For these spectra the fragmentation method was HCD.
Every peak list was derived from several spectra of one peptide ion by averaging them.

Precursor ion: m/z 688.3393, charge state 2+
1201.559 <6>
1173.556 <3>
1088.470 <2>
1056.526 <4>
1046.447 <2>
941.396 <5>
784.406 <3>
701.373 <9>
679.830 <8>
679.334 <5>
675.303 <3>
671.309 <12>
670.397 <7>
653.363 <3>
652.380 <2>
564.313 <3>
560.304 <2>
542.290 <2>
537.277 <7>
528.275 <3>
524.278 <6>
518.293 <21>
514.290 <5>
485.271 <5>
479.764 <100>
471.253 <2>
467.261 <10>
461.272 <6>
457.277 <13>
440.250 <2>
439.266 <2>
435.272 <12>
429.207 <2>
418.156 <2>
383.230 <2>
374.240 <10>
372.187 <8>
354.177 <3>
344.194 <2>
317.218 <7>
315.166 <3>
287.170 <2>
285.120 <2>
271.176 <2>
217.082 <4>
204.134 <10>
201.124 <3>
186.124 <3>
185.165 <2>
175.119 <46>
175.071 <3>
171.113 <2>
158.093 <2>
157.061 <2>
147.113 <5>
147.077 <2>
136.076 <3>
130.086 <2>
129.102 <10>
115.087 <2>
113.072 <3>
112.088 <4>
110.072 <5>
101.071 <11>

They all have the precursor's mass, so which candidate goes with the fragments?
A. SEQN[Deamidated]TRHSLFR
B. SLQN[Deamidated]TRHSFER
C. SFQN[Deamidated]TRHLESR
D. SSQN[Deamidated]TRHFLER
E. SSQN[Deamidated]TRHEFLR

Chosen: E (SSQN[Deamidated]TRHEFLR).

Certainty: near certain, 99%
Identified fragments: {"Q immonium": 101.071, "H immonium": 110.072, "R-NH3 immonium": 112.088, "a2": 147.077, "b2-H2O": 157.061, "y1-NH3": 158.093, "b2": 175.071, "y1": 175.119, "internal N[Deamidated]T": 217.082, "y2-NH3": 271.176, "b3-H2O": 285.120, "b4": 418.156, "y3": 435.272, "y7-NH3²⁺": 471.253, "y7²⁺": 479.764, "y8-H2O²⁺": 528.275, "y8²⁺": 537.277, "y4": 564.313, "b6": 675.303, "precursor-H2O²⁺": 679.334, "precursor-NH3²⁺": 679.830, "y5": 701.373, "y8-NH3": 1056.526, "b9": 1088.470, "a10": 1173.556, "b10": 1201.559}